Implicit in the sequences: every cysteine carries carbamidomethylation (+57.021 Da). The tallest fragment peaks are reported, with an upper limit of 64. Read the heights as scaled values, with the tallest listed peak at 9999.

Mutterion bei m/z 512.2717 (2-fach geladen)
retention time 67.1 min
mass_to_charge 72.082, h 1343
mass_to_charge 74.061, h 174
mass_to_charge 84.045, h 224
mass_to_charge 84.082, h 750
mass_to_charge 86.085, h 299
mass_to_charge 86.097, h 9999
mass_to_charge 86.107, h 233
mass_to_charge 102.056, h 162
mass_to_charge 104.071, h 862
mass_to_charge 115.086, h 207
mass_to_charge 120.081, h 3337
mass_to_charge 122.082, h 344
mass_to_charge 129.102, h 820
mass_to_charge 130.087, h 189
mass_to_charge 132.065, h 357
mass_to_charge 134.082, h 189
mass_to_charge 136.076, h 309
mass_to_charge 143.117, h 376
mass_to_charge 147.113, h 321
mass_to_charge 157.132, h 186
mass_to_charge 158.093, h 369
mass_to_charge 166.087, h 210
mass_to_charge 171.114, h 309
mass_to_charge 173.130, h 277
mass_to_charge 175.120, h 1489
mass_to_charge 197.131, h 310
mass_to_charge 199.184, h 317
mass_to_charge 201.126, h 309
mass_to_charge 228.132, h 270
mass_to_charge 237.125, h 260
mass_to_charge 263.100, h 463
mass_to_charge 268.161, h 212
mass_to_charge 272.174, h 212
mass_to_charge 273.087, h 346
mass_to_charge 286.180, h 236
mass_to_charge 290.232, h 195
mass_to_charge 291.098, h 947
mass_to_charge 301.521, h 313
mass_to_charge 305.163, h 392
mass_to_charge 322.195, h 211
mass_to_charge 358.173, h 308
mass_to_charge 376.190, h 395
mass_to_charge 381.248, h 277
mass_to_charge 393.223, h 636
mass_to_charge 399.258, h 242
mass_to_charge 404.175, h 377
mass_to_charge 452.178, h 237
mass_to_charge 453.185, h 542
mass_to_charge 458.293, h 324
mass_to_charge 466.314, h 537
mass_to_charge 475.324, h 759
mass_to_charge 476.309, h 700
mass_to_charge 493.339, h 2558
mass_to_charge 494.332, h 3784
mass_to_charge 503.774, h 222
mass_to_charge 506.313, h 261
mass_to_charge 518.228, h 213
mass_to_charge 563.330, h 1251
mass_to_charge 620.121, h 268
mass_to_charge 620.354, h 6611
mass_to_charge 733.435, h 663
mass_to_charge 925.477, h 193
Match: [+27.9949]-DFLGGLAFR - 0.90
Modified residues: formylation on the N-terminus
Calculated monoisotopic mass: 1022.5185 Da
Precursor error: +10.1 ppm
Intensity explained: 57%
Source protein: Phenylalanine-4-hydroxylase (PAH, P00439)
Observed mass: 1022.529 Da
Fragment annotation:
  175.120 y1
  393.223 y3
  506.313 y4
  563.330 y5
  620.354 y6
  733.435 y7
  291.098 b2
  404.175 b3
  518.228 b5
  158.093 y1-17
  305.163 y2-17
  273.087 b2-18
  263.100 a2
  376.190 a3
  143.117 internal LG-28
  171.114 internal LG
  86.097 imm. L/I
  120.081 imm. F

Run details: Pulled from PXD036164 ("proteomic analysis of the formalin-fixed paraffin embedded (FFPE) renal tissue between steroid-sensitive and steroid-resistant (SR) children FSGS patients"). The analysed material came from Homo sapiens. The sample: material: kidney biopsy, formalin-fixed paraffin-embedded; clinical group: focal segmental glomerulosclerosis (children). Peptides were generated by digestion with trypsin. The spectra come from Q Exactive HF, and fragmentation was by HCD.